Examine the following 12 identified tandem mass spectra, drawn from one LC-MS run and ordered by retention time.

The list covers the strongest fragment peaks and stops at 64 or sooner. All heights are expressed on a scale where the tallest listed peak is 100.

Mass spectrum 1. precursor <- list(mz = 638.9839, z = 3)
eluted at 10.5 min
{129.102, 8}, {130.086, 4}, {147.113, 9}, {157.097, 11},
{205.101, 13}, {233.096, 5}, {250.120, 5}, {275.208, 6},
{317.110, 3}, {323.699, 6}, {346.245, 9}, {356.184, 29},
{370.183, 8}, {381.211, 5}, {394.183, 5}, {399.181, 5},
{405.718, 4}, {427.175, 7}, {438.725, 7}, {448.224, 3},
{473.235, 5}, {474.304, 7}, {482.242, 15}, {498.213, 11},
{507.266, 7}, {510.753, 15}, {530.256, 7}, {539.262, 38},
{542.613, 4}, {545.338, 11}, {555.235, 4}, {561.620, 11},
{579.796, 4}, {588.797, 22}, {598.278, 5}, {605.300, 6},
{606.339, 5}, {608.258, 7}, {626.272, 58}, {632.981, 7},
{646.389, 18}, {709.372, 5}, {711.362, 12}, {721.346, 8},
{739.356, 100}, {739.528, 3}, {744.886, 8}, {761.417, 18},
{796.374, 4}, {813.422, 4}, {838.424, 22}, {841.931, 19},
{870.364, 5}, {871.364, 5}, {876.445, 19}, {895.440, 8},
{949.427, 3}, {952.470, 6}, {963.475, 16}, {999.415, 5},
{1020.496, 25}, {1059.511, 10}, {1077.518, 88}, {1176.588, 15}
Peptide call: TMGHAGAIVGGSDDTAQAKK, probability 99%
Fragment annotation: y1-H2O at 129.102, y1-NH3 at 130.086, y1 at 147.113, internal VG at 157.097, a2 at 205.101, b2 at 233.096, y2 at 275.208, internal GGSD at 317.110, y6++ at 323.699, y3 at 346.245, b8++ at 370.183, y7++ at 381.211, a4 at 399.181, b4 at 427.175, y8++ at 438.725, b10++ at 448.224, y9-H2O++ at 473.235, y4 at 474.304, y9++ at 482.242, b5 at 498.213, y10++ at 510.753, y11-H2O++ at 530.256, y11++ at 539.262, y17+++ at 542.613, y5 at 545.338, b6 at 555.235, y18+++ at 561.620, y12-H2O++ at 579.796, y12++ at 588.797, a7 at 598.278, y19+++ at 605.300, b7-H2O at 608.258, b7 at 626.272, precursor-H2O+++ at 632.981, y6 at 646.389, y15++ at 709.372, a8 at 711.362, b8-H2O at 721.346, b8 at 739.356, y16++ at 744.886, y7 at 761.417, y17++ at 813.422, b9 at 838.424, y18++ at 841.931, y8 at 876.445, b10 at 895.440, b11 at 952.470, y9 at 963.475, y10 at 1020.496, y11-H2O at 1059.511, y11 at 1077.518, y12 at 1176.588

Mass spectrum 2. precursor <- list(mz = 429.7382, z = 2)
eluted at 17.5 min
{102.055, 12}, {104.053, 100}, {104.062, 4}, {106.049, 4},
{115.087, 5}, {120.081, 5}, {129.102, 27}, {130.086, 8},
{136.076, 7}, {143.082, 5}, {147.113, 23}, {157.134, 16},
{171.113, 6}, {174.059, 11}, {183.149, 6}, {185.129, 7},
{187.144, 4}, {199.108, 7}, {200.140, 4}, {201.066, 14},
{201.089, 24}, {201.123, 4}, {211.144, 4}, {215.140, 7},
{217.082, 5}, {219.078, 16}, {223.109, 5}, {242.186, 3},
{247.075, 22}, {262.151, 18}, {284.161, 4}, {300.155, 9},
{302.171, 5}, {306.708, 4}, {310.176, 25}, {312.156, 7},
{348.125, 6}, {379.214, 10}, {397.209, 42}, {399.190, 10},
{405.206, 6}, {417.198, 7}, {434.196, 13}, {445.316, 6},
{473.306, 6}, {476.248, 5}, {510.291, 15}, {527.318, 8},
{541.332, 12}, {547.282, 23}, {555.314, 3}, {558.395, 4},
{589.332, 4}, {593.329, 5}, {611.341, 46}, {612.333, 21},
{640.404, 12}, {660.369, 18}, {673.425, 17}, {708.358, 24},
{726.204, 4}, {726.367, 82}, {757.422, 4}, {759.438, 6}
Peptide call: TPLLGDSR, probability 90%
Fragment annotation: a2 at 171.113, b2 at 199.108, y2 at 262.151, y7++ at 379.214, y4 at 434.196, y5 at 547.282, y6 at 660.369, y7 at 757.422
Further peaks fit a co-eluting peptide: MDTLSYK (2+, m/z 429.21): y1 at 147.113, b2 at 247.075, y2 at 310.176, b3 at 348.125, y3 at 397.209, y4 at 510.291, y5 at 611.341, y6 at 726.367

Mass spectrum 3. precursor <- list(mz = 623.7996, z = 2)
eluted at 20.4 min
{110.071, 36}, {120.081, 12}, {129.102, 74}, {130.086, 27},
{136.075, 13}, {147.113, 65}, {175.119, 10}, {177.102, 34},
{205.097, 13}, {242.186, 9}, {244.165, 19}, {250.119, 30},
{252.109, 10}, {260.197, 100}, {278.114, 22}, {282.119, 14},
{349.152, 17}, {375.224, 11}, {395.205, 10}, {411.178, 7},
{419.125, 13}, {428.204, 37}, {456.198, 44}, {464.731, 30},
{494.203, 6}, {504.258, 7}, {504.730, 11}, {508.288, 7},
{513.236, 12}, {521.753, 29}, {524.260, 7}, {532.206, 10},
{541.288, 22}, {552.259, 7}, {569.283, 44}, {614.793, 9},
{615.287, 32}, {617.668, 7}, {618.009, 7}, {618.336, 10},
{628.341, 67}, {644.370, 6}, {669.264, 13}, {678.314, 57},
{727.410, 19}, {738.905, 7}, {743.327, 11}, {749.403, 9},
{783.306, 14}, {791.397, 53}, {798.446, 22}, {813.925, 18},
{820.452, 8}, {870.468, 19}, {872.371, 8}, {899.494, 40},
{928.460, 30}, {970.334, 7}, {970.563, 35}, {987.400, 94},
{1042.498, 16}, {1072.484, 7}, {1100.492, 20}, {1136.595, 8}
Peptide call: GFNHIC[+71.0371]EDLK, probability 90%
Fragment annotation: imm(H) at 110.071, imm(F) at 120.081, y1-H2O at 129.102, y1-NH3 at 130.086, y1 at 147.113, a2 at 177.102, b2 at 205.097, y2-H2O at 242.186, internal NH at 252.109, y2 at 260.197, y3 at 375.224, internal C[+71.0371]ED at 419.125, a4 at 428.204, b4 at 456.198, y7++ at 464.731, b8++ at 494.203, y8-NH3++ at 513.236, y8++ at 521.753, internal IC[+71.0371]ED at 532.206, a5 at 541.288, b5-NH3 at 552.259, b5 at 569.283, precursor-H2O++ at 614.793, precursor-NH3++ at 615.287, y5 at 678.314, b6 at 743.327, y6 at 791.397, b7 at 872.371, y7 at 928.460, b8 at 987.400, y8 at 1042.498, a9 at 1072.484, b9 at 1100.492
Further peaks fit a co-eluting peptide: NYATAVPIQDR (2+, m/z 624.33): y1 at 175.119, b2 at 278.114, b3 at 349.152, y5 at 628.341, y6 at 727.410, y7 at 798.446, y8 at 899.494

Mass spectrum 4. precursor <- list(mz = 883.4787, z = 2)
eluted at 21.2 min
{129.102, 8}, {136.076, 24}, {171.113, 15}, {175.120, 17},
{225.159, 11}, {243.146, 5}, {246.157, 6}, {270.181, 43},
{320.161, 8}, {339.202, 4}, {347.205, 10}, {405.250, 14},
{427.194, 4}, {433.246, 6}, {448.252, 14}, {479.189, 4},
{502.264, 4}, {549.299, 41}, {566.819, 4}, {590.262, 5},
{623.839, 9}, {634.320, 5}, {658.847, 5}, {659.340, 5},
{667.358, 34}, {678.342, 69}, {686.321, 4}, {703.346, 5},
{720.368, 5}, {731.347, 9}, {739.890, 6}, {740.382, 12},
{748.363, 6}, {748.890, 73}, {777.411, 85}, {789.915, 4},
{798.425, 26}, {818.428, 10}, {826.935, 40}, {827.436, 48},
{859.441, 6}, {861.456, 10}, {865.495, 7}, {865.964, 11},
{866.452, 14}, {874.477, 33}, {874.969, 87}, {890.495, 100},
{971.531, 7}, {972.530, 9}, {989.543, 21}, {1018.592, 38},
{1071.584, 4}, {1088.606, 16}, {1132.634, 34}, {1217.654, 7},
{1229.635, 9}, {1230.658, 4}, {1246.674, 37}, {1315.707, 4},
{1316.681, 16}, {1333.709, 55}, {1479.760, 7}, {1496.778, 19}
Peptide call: IGVYSNNKLVETTTAR, probability 99%
Fragment annotation: imm(Y) at 136.076, b2 at 171.113, y1 at 175.120, internal NK at 243.146, y2 at 246.157, b3 at 270.181, internal GVY at 320.161, y3 at 347.205, a4 at 405.250, b4 at 433.246, y4 at 448.252, internal YSNN at 479.189, b5-H2O at 502.264, y5 at 549.299, y10++ at 566.819, y11++ at 623.839, b6 at 634.320, y12-NH3++ at 658.847, y12++ at 667.358, y6 at 678.342, a7 at 720.368, y13-H2O++ at 739.890, y13-NH3++ at 740.382, b7 at 748.363, y13++ at 748.890, y7 at 777.411, y14-NH3++ at 789.915, y14++ at 798.425, y15-NH3++ at 818.428, y15++ at 826.935, y15++ isotope at 827.436, precursor-H2O++ at 874.477, precursor-NH3++ at 874.969, y8 at 890.495, b9-H2O at 971.531, b9 at 989.543, y9 at 1018.592, b10-NH3 at 1071.584, b10 at 1088.606, y10 at 1132.634, b11 at 1217.654, y11 at 1246.674, y12-H2O at 1315.707, y12-NH3 at 1316.681, y12 at 1333.709, y13 at 1496.778

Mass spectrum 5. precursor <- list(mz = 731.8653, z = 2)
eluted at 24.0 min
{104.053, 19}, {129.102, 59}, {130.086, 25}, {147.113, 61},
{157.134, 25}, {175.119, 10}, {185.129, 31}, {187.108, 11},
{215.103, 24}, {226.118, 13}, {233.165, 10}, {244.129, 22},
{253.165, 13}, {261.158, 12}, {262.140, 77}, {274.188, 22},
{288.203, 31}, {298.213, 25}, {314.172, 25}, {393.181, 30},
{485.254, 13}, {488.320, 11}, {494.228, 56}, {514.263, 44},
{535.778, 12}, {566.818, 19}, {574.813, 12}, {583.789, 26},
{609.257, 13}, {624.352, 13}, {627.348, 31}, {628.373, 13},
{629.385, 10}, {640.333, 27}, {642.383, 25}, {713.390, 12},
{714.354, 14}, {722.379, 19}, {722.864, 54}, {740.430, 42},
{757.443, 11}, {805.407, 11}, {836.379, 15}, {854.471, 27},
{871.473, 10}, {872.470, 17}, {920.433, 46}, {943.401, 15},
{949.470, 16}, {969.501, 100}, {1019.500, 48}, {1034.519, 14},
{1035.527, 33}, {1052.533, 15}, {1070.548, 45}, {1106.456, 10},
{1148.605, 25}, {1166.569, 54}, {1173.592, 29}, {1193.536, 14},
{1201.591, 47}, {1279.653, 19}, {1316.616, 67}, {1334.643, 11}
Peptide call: LREDILNDTMDK, probability 99%
Fragment annotation: imm(M) at 104.053, y1-H2O at 129.102, y1-NH3 at 130.086, y1 at 147.113, y2-H2O at 244.129, b2-NH3 at 253.165, y2 at 262.140, y3 at 393.181, b8++ at 485.254, y4 at 494.228, b4 at 514.263, b9++ at 535.778, y5 at 609.257, b5 at 627.348, precursor-H2O++ at 722.864, b6 at 740.430, y7 at 836.379, b7 at 854.471, y8 at 949.470, b8 at 969.501, b9-H2O at 1052.533, b9 at 1070.548, a10 at 1173.592, y10 at 1193.536, b10 at 1201.591, b11 at 1316.616
Further peaks fit a co-eluting peptide: AIIFVDDSDKNVK (2+, m/z 732.40): b2 at 185.129, b3 at 298.213, y4 at 488.320, y7 at 805.407, y8 at 920.433, y9 at 1019.500, y10 at 1166.569, y11 at 1279.653

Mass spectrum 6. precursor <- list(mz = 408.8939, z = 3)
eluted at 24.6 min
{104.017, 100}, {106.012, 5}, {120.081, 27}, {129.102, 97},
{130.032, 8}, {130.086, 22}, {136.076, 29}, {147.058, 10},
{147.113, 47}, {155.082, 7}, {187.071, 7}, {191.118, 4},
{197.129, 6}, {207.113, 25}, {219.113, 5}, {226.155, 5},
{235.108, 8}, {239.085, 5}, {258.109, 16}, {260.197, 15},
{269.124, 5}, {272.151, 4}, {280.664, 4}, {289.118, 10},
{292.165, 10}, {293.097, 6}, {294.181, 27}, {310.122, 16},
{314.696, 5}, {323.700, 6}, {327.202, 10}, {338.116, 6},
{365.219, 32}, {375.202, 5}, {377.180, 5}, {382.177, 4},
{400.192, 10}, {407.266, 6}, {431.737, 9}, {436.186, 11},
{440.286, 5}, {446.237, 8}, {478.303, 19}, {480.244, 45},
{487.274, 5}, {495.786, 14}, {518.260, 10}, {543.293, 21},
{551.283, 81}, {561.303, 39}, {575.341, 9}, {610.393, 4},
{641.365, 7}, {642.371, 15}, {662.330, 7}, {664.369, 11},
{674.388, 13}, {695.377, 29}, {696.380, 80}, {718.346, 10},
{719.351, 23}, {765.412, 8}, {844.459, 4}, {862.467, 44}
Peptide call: AYKPTIADAFK, probability 99%
Fragment annotation: imm(F) at 120.081, y1-H2O at 129.102, y1-NH3 at 130.086, imm(Y) at 136.076, y1 at 147.113, internal AD at 187.071, internal AF-CO at 191.118, a2 at 207.113, internal AF at 219.113, internal KP at 226.155, b2 at 235.108, internal ADA at 258.109, b5-H2O++ at 272.151, internal YK at 292.165, y2 at 294.181, internal KPT at 327.202, y3 at 365.219, y8++ at 431.737, internal KPTI at 440.286, y4 at 480.244, y9-NH3++ at 487.274, y9++ at 495.786, b5-H2O at 543.293, y5 at 551.283, b5 at 561.303, y6 at 664.369, b6 at 674.388, y7 at 765.412, y8-H2O at 844.459, y8 at 862.467

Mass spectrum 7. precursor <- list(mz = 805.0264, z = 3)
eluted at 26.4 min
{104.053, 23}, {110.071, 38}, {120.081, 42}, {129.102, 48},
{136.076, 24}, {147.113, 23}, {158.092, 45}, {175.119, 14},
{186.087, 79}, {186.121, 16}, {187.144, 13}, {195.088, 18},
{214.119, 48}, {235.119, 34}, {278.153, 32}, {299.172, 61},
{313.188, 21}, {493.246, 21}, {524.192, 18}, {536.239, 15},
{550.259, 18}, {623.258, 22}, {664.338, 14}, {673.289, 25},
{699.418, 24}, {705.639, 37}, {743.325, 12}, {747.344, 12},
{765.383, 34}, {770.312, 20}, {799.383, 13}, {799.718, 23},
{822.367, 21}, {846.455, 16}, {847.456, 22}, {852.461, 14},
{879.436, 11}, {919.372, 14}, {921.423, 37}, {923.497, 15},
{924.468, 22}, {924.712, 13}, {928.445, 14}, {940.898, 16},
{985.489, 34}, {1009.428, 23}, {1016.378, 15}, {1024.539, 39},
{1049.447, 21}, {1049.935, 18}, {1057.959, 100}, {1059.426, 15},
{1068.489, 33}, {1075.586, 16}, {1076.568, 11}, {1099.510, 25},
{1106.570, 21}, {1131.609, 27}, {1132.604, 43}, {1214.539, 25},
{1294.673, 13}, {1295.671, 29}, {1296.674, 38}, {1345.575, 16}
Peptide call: NALPHC[+71.0371]DVFMDNGYTKEEMK, probability 90%
Fragment annotation: imm(M) at 104.053, imm(H) at 110.071, imm(F) at 120.081, y1-H2O at 129.102, imm(Y) at 136.076, y1 at 147.113, a2 at 158.092, b2 at 186.087, internal PH at 235.119, y2 at 278.153, b3 at 299.172, internal PHC[+71.0371]D at 524.192, y4 at 536.239, y9++ at 550.259, internal PHC[+71.0371]DV at 623.258, y5 at 664.338, y11++ at 673.289, y17+++ at 705.639, y6 at 765.383, b8 at 921.423, y7 at 928.445, y15++ at 940.898, y16++ at 1009.428, y17-NH3++ at 1049.447, y17++ at 1057.959, b9 at 1068.489, y9 at 1099.510, y10 at 1214.539, y11 at 1345.575

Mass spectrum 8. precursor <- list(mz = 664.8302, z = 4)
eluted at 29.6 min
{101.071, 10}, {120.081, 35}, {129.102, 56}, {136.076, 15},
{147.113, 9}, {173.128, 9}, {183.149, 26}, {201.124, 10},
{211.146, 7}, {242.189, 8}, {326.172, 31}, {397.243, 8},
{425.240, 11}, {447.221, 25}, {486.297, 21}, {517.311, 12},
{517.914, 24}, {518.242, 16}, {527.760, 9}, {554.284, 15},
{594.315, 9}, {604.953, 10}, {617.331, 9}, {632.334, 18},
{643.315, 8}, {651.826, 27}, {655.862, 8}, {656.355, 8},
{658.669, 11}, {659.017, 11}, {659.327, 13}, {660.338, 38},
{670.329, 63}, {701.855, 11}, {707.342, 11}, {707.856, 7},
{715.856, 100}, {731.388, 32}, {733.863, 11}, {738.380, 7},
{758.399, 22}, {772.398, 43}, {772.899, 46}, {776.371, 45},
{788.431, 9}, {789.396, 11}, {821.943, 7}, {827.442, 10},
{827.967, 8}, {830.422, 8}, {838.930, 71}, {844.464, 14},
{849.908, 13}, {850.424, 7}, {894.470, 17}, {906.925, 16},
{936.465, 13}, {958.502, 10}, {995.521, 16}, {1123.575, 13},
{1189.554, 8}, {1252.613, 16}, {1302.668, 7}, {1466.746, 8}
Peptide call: RAFADRAEHLGDPDFNLNMPLEK, probability 90%
Fragment annotation: imm(F) at 120.081, y1-H2O at 129.102, y1 at 147.113, b12+++ at 447.221, y4 at 486.297, b14+++ at 517.914, b9++ at 527.760, b16+++ at 604.953, y5 at 617.331, y11++ at 659.327, precursor-H2O++++ at 660.338, b12++ at 670.329, y6 at 731.388, b14++ at 776.371, b7 at 788.431, y7-NH3 at 827.442, y7 at 844.464, b15++ at 849.908, b16++ at 906.925, y8 at 958.502

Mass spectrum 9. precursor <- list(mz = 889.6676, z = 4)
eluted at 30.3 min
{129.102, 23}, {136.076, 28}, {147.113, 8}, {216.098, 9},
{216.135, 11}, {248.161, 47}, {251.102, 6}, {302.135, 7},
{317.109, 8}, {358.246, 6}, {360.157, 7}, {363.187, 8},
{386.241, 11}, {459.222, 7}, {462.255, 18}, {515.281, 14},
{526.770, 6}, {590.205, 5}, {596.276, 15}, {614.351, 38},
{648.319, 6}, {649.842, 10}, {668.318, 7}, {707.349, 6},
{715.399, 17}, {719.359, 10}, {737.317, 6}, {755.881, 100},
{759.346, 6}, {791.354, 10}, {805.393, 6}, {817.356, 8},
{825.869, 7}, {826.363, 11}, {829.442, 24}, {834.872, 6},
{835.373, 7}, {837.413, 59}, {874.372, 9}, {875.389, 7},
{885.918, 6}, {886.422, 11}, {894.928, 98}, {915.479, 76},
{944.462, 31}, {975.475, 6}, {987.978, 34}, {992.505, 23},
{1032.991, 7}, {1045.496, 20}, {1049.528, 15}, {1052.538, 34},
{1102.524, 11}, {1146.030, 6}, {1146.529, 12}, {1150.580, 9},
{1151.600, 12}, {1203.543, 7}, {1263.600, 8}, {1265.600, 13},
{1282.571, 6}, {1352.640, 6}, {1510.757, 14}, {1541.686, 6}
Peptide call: SKGIEVTNYGTDSNDSVDYPDFVHPVAADVDTK, probability 99%
Fragment annotation: y1-H2O at 129.102, imm(Y) at 136.076, y1 at 147.113, internal TN at 216.098, b2 at 216.135, y2 at 248.161, internal DSV at 302.135, internal DSN at 317.109, a4 at 358.246, internal PDF at 360.157, y3 at 363.187, b4 at 386.241, internal PDFV at 459.222, y4 at 462.255, b5 at 515.281, y10++ at 526.770, b6 at 614.351, y6 at 648.319, y12++ at 649.842, y13++ at 707.349, b7 at 715.399, y7 at 719.359, y14++ at 755.881, b15++ at 791.354, b16-H2O++ at 825.869, b16-NH3++ at 826.363, b8 at 829.442, b16++ at 834.872, b16++ isotope at 835.373, y15++ at 837.413, y16-H2O++ at 885.918, y16-H2O++ isotope at 886.422, y16++ at 894.928, y9 at 915.479, y17++ at 944.462, b9-NH3 at 975.475, y18++ at 987.978, b9 at 992.505, y19++ at 1045.496, b10 at 1049.528, y10 at 1052.538, y21++ at 1146.030, y21++ isotope at 1146.529, b11 at 1150.580, y11 at 1151.600, y22++ at 1203.543, b12 at 1265.600, y24++ at 1282.571, b13 at 1352.640, y14 at 1510.757

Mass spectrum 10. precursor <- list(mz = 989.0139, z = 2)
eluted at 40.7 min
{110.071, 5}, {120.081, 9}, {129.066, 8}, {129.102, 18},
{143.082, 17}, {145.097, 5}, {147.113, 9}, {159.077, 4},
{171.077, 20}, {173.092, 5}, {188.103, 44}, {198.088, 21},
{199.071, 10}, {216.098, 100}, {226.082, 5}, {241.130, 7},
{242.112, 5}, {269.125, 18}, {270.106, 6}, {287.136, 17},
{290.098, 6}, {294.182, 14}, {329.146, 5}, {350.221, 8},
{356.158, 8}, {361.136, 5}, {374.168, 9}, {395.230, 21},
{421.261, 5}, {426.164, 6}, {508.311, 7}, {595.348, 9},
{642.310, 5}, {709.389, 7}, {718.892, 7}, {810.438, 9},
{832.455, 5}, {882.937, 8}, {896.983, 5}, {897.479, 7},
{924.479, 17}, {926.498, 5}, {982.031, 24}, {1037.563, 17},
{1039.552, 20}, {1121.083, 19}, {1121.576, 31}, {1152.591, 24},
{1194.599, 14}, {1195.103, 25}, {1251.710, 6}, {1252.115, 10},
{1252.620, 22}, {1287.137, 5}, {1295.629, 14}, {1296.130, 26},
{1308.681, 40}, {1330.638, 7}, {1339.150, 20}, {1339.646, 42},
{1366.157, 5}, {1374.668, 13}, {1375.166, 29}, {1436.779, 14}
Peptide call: VIHAFYNDDDILMLAVK, probability 90%
Fragment annotation: imm(H) at 110.071, imm(F) at 120.081, y1-H2O at 129.102, y1 at 147.113, b3 at 350.221, b4 at 421.261, y15++ at 882.937

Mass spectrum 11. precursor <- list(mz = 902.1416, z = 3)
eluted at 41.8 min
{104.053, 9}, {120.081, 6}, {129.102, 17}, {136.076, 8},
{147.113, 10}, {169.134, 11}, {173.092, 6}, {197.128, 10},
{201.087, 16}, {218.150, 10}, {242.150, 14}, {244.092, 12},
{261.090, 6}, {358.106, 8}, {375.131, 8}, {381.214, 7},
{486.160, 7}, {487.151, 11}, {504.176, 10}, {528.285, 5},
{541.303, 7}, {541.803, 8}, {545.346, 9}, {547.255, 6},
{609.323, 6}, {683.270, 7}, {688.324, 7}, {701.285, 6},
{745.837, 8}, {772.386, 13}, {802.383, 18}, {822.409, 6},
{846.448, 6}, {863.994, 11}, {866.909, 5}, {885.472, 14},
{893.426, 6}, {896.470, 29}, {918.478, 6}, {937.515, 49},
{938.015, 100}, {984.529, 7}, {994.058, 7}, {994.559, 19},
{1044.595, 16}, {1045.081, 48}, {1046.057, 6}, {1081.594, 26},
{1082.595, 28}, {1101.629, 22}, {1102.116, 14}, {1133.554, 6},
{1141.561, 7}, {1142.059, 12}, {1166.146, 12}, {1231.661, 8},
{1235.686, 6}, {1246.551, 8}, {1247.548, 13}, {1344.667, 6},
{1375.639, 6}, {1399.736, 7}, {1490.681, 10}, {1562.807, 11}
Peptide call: QDMEITIPEEVFGIKKWDATVVR, probability 90%
Fragment annotation: imm(M) at 104.053, imm(F) at 120.081, b2 at 244.092, b3-NH3 at 358.106, b3 at 375.131, b4-H2O at 486.160, b4-NH3 at 487.151, b4 at 504.176, y5 at 545.346, b6-NH3 at 701.285, y7 at 846.448, precursor-NH3+++ at 896.470, y16++ at 937.515, y16++ isotope at 938.015, y17++ at 994.058, y18++ at 1044.595

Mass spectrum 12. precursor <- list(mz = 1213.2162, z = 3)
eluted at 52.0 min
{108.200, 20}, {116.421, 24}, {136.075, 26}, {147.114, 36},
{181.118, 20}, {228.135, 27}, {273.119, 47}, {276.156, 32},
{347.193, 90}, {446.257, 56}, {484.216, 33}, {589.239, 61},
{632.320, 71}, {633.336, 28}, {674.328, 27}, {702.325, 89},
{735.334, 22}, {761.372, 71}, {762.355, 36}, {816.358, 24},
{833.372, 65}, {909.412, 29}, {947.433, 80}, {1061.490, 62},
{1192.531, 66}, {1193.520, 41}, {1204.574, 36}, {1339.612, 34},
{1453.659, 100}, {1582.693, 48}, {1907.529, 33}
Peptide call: SGQAC[+71.0371]AIMNSLGFENAYNLEGGFMNWEGEVAEK, probability 90%
Fragment annotation: imm(Y) at 136.075, y1 at 147.114, internal NL at 228.135, b3 at 273.119, y2 at 276.156, y3 at 347.193, y4 at 446.257, b6 at 589.239, y6 at 632.320, a7 at 674.328, b7 at 702.325, y7 at 761.372, b8 at 833.372, y8 at 947.433, y9 at 1061.490, y10 at 1192.531, y11 at 1339.612, y13 at 1453.659, y14 at 1582.693

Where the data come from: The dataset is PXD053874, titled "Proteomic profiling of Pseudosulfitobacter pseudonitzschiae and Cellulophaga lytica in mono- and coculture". The study's record names Cellulophaga lytica and Pseudosulfitobacter pseudonitzschiae. Conditions of this sample: material: cells from agar colonies; medium: RMAR agar (1.2% agar). Digestion enzyme: trypsin. Instrument: Orbitrap Exploris 480, HCD.